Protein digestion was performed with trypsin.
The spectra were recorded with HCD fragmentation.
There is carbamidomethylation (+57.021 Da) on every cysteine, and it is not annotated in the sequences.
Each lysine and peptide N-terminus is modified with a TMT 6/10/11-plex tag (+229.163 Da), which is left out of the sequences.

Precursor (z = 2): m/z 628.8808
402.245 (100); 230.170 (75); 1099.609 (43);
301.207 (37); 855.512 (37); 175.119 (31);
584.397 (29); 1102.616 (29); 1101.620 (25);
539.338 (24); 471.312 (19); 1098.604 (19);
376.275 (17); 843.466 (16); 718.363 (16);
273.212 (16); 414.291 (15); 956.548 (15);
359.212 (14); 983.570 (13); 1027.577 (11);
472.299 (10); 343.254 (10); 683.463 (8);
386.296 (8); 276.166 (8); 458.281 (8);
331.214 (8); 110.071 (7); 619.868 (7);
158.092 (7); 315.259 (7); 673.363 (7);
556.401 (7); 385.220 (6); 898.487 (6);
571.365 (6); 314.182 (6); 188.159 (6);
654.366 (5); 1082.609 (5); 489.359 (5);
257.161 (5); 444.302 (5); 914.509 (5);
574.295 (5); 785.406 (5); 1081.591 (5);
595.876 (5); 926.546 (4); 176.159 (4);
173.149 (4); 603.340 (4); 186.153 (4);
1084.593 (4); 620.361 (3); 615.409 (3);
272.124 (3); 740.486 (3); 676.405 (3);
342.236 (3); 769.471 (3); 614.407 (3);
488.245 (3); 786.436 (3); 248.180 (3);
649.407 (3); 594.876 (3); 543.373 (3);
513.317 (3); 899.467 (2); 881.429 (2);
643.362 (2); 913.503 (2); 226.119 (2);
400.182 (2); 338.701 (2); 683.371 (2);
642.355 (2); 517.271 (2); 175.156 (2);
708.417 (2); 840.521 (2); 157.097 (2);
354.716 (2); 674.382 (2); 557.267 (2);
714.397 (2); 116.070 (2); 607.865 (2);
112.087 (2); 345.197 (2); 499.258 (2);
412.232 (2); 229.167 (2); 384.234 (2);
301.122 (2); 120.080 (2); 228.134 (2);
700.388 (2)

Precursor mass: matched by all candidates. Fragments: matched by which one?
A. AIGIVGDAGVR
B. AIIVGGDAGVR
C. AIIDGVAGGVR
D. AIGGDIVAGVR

The answer is A, AIGIVGDAGVR. The b and y ions that match come to 16 for A, 14 for B, 8 for C and 14 for D.

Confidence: very strong
Fragment ions: 402.245 [y4], 230.170 [intact tag], 301.207 [b1], 855.512 [b7], 175.119 [y1], 584.397 [b4], 471.312 [b3], 843.466 [y9], 273.212 [a1], 414.291 [b2], 956.548 [y10], 983.570 [b9], 683.463 [b5], 386.296 [a2], 619.868 [precursor-H2O 2+], 158.092 [y1-NH3], 673.363 [y7], 556.401 [a4], 385.220 [y4-NH3], 314.182 [y3-NH3], 257.161 [y2-NH3], 574.295 [y6], 926.546 [b8], 620.361 [precursor-NH3 2+], 272.124 [internal-VGD], 740.486 [b6], 517.271 [y5], 157.097 [internal-VG], 557.267 [y6-NH3], 112.087 [imm. R-NH3], 499.258 [y5-H2O], 384.234 [y4-H2O], 228.134 [internal-AGV]